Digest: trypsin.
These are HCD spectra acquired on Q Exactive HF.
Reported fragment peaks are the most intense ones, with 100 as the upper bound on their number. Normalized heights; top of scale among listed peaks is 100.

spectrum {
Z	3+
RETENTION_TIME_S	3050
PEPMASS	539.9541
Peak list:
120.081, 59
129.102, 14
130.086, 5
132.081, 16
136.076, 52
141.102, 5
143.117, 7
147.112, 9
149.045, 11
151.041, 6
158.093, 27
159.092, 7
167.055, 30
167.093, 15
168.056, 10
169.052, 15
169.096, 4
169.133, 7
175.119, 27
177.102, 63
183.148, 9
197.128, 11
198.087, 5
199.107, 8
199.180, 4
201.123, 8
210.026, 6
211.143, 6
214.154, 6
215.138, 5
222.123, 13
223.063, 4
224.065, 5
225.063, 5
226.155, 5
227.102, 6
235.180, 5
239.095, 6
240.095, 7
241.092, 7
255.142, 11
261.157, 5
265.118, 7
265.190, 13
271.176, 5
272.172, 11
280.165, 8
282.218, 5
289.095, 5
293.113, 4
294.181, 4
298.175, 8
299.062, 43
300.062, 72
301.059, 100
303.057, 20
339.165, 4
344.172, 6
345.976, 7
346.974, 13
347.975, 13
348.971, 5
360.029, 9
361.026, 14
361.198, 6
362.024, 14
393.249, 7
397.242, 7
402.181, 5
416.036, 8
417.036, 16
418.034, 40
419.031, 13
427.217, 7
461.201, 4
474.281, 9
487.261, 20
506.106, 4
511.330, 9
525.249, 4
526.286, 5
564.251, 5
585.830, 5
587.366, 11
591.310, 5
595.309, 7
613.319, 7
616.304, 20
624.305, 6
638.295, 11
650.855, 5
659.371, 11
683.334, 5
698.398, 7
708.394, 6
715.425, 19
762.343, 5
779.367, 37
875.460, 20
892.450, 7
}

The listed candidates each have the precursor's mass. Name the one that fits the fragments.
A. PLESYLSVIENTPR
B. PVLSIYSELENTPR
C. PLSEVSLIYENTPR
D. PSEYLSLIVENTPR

Answer: C
Matched fragment ions of the b and y series: 6 for A, 6 for B, 11 for C and 4 for D.

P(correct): 99%
Peak assignments:
- Imm-Y, 136.076
- y1-NH3, 158.093
- y1, 175.119
- a2, 183.148
- b2, 211.143
- y2-NH3, 255.142
- y2, 272.172
- b3-H2O, 280.165
- b3, 298.175
- b4, 427.217
- y4, 487.261
- b5, 526.286
- b6-H2O, 595.309
- b6, 613.319
- y5, 616.304
- b7-H2O, 708.394
- y6-NH3, 762.343
- y6, 779.367
- y7, 892.450